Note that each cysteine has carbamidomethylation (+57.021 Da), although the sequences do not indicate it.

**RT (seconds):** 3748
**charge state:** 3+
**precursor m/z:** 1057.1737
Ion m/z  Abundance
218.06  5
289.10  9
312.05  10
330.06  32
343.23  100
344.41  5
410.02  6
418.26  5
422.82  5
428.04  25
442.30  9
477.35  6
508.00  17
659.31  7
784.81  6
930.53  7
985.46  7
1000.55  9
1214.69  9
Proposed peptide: VVSEITESNGSSSM(+15.99)ASVCGASLALMDAGVPVK (0.50); or VVSEITESNGSSSMASVCGASLALM(+15.99)DAGVPVK (0.10); or none of these (0.40)
Localization is not certain.
Marked peaks (first sequence): 343.23 is y3+, 442.30 is y4+, 289.10 is internal CGA, 1000.55 is y10+, 218.06 is internal CG

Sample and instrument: Proteins were cut into peptides with trypsin.